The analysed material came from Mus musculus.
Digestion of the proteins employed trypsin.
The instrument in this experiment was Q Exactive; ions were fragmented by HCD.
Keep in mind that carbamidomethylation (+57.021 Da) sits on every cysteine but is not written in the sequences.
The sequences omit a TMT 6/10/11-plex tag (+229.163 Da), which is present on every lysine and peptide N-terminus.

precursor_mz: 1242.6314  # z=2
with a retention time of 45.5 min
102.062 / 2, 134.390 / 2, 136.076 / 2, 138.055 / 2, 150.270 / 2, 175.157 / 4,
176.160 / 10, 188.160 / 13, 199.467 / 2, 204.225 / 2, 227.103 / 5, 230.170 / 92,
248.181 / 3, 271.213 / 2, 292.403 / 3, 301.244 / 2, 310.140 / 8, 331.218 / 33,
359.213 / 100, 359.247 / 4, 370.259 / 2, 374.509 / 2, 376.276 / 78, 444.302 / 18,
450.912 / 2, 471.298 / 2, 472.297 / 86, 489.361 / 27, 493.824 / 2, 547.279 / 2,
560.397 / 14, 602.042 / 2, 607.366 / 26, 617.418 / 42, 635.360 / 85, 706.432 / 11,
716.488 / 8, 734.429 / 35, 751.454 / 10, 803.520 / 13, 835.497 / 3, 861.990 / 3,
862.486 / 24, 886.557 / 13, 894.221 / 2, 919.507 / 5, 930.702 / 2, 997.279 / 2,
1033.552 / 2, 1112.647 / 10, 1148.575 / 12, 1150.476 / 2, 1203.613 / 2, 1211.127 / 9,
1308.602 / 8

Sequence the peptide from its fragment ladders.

Neutral precursor mass: 2483.248 Da, from m/z 1242.6314 at charge 2+.

The y ions, taken from the C-terminus, build up from water plus a proton (19.018):
y1 376.276: +357.258 = K(+229.16)
y2 489.361: +113.085 = L/I
y3 560.397: +71.036 = A
y4 617.418: +57.021 = G
y5 716.488: +99.070 = V
y6 803.520: +87.032 = S
From the last y ion to the intact peptide (MH+): 1680.74 = an unassigned stretch

b fragments, read from the N-terminus, starting with one proton (1.007):
b1 359.213: +358.206 = E with the terminal +229.16
b2 472.297: +113.084 = L/I
b3 635.360: +163.063 = Y
b4 734.429: +99.069 = V
b5 862.486: +128.057 = Q
b6 919.507: +57.021 = G
b(n) 1033.552: +114.045 = a gap consistent with N, or G + G
b(n) 1148.575: +115.023 = D
b(n) 1308.602: +160.027 = C(+57.02)

Between the cleavages of b 1308.602 and y 803.520, by the precursor mass: 373.14 = an unassigned stretch

Reading, N- to C-terminus: ELYVQG[114.045 Da]DC[373.14 Da]SVGALK (unresolved stretches are given as masses). Read L as L or I.

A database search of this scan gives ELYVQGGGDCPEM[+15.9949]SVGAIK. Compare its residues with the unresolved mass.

- GG: calculated 114.043, observed 114.045
- PEM[+15.9949]: calculated 373.131, observed 373.14
Whole peptide: calculated 2483.244 Da, measured 2483.248.

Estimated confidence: 99%
Peak assignments: [(136.076, "imm. Y"), (227.103, "int PE"), (230.170, "cleaved tag"), (331.218, "a(1)"), (359.213, "b(1)"), (359.247, "y(1)-NH3"), (376.276, "y(1)"), (444.302, "a(2)"), (472.297, "b(2)"), (489.361, "y(2)"), (560.397, "y(3)"), (607.366, "a(3)"), (617.418, "y(4)"), (635.360, "b(3)"), (706.432, "a(4)"), (716.488, "y(5)"), (734.429, "b(4)"), (803.520, "y(6)"), (862.486, "b(5)"), (886.557, "y(7)-CH4SO"), (919.507, "b(6)"), (1033.552, "b(8)"), (1112.647, "y(9)-CH4SO"), (1148.575, "b(9)"), (1308.602, "b(10)")]